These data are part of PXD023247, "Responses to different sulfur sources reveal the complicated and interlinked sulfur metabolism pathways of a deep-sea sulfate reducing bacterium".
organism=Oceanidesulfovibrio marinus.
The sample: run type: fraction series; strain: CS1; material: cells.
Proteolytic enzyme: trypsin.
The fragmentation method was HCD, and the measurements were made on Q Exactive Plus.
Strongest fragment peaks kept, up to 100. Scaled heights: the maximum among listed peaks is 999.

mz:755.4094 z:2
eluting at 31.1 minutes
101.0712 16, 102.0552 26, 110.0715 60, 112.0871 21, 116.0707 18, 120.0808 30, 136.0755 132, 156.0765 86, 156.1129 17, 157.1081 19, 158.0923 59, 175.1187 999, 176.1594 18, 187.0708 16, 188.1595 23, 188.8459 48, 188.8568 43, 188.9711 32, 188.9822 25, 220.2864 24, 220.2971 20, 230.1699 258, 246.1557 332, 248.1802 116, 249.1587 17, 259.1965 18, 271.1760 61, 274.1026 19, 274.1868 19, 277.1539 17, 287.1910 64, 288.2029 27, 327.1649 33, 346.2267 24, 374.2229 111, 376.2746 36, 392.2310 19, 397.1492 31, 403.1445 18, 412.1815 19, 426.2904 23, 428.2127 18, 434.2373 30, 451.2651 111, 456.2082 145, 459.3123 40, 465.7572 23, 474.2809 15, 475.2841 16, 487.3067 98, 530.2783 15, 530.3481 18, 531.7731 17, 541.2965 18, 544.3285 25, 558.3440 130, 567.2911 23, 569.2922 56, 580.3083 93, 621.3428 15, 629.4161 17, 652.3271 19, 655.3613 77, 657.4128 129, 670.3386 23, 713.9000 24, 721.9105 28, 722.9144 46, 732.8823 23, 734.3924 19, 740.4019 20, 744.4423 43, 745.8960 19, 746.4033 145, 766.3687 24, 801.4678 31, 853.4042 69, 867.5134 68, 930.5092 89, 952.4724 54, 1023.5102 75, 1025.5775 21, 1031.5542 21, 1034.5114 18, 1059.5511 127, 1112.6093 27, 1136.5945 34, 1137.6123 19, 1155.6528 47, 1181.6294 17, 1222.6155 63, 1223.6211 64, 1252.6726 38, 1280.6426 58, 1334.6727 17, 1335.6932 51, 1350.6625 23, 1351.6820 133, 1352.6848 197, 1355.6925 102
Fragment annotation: 175.1187 [y1 +R] | 288.2029 [y2 +L] | 451.2651 [y3 +Y] | 580.3083 [y4 +E] | 766.3687 [y6 +GE] | 853.4042 [y7 +S] | 952.4724 [y8 +V] | 1023.5102 [y9 +A] | 1136.5945 [y10 +I] | 1223.6211 [y11 +S] | 287.1910 [b1 +[+229.1629]-G] | 374.2229 [b2 +S] | 487.3067 [b3 +I] | 558.3440 [b4 +A] | 657.4128 [b5 +V] | 744.4423 [b6 +S] | 801.4678 [b7 +G] | 930.5092 [b8 +E] | 1059.5511 [b9 +E] | 1222.6155 [b10 +Y] | 1335.6932 [b11 +L] | 157.1081 [y1-H2O] | 158.0923 [y1-NH3] | 271.1760 [y2-NH3] | 434.2373 [y3-NH3] | 259.1965 [a1] | 346.2267 [a2] | 459.3123 [a3] | 530.3481 [a4] | 629.4161 [a5] | 1031.5542 [a9] | 746.4033 [prec-H2O^2] | 187.0708 [internal-GE] | 249.1587 [internal-YL-CO] | 274.1026 [internal-SGE] | 277.1539 [internal-YL] | 403.1445 [internal-SGEE] | 102.0552 [immonium E] | 112.0871 [immonium R-NH3] | 136.0755 [immonium Y] | 230.1699 [whole tag]
Proposed peptide: [+229.1629]-GSIAVSGEEYLR (0.99)
Modifications: a TMT 6/10/11-plex tag on the N-terminus
Elemental formula: C63[13C]4H109N16[15N]O22
Theoretical neutral mass: 1508.8038 Da
Mass error: +0.3 ppm
Matched intensity: 57%
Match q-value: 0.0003
Measured neutral mass: 1508.804 Da